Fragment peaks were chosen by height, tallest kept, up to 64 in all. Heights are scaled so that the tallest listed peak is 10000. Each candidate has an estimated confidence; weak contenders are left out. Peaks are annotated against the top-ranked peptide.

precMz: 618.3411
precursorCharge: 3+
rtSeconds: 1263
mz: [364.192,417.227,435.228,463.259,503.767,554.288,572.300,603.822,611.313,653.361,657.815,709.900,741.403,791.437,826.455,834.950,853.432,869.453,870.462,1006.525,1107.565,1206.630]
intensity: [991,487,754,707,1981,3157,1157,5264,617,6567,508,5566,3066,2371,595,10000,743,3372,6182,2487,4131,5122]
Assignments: y6+ 741.40, y7+ 869.45, y8+ 1006.53, y8++ 503.77, y9+ 1107.57, y9++ 554.29, y10+ 1206.63, y10++ 603.82, y11++ 653.36, y12++ 709.90, y13++ 791.44, y14++ 834.95, y15++ 870.46, b4+ 435.23, internal-SYLV 463.26
Call: IASYLVVTHQHSTIQR
P(correct): 99%
PTMs: none | Elemental formula: C82H133N25O24 | Mass error: +3.2 ppm | Share of listed intensity explained: 92% | Backbone bonds with an ion: 10 of 15 | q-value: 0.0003 | Order not shown by the fragments: H11-R16

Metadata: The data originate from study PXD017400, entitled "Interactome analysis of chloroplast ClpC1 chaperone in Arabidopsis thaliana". organism=Arabidopsis thaliana. Sample conditions: material: rosette leaf, StrepTactin affinity eluate. Protease for the digest: trypsin. The instrument used was Q Exactive.